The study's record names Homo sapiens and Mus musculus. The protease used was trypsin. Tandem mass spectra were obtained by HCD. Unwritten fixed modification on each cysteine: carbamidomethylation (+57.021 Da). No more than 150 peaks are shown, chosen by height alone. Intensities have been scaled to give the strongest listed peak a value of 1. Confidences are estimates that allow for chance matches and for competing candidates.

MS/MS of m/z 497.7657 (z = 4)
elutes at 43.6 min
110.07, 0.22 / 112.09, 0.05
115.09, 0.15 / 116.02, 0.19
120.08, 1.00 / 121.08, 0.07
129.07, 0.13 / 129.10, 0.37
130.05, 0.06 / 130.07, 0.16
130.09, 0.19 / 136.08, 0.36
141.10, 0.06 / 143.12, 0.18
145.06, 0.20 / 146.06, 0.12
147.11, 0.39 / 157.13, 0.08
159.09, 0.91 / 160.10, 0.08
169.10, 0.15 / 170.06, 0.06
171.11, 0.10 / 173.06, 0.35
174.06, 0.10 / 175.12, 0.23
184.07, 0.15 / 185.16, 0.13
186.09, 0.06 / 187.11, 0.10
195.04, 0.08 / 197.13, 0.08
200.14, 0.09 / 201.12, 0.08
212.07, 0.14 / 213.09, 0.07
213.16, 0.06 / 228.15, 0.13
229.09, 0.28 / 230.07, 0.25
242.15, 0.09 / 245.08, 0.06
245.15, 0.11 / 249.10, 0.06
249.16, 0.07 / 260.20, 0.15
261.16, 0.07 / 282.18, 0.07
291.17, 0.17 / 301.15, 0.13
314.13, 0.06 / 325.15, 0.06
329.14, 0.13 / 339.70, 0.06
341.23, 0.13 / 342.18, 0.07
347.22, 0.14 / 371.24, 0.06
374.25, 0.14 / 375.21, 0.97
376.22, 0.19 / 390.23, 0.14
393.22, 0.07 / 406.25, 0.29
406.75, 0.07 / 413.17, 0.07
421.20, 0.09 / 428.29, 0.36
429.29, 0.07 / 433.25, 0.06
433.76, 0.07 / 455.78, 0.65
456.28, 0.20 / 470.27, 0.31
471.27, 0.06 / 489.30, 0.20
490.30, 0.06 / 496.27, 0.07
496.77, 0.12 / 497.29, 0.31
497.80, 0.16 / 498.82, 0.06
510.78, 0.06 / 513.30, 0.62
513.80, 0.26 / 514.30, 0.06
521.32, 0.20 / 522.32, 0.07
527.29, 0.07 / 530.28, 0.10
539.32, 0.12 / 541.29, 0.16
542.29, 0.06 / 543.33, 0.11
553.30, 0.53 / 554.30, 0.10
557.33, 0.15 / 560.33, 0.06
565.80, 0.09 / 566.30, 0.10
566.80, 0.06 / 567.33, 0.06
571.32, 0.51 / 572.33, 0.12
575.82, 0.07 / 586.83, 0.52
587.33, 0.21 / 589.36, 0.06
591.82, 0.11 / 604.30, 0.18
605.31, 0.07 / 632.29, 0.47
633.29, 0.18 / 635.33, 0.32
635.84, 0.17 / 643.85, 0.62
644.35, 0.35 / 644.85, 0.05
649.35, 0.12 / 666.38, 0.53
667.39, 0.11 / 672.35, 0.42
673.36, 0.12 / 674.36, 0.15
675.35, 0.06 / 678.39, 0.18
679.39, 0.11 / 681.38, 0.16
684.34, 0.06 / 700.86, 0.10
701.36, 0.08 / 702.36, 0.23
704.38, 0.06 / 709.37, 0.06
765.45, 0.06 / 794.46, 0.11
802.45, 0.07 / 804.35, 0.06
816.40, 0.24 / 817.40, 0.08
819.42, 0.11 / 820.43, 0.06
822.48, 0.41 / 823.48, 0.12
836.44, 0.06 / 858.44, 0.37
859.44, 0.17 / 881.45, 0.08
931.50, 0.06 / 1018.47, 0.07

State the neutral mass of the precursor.
The expression (m/z − 1.00728) × 4 evaluates to 1987.034 Da.

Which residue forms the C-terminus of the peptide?
Residue: arginine (R).

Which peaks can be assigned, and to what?
y_1 +R 175.12
y_3 +PV 371.24
y_7++ 406.25
y_8++ +V 455.78
y_9++ +D 513.30
y_10++ +F 586.83
y_11++ +N 643.85
y_12++ +M 709.37
b_2 +RA 228.15
b_3 +L 341.23
b_4 +E 470.27
b_5 +T 571.32
b_6 +M 702.36
b_7 +N 816.40
y_6-NH3 681.38
y_7-NH3 794.46
y_11-NH3++ 635.33
y_12-NH3++ 700.86
a_5 543.33
a_6 674.36
R-NH3 immonium 112.09
F immonium 120.08
F immonium M+1 121.08
y_7++ M+1 406.75
y_8++ M+1 456.28
y_9++ M+1 513.80
y_9++ M+2 514.30
b_5 M+1 572.33
y_10++ M+1 587.33
y_11++ M+1 644.35
y_11++ M+2 644.85
y_12-NH3++ M+1 701.36
b_7 M+1 817.40

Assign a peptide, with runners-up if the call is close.
RALETMNFDVINGRPVR
P(correct): 99%

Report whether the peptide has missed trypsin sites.
Yes, 1; the enzyme did not cut after R1.

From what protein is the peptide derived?
Poly(A) binding protein, cytoplasmic 1-like 2A (Pabpc1l2a, A0ABA7IW68, Mus musculus), residues 87 to 103.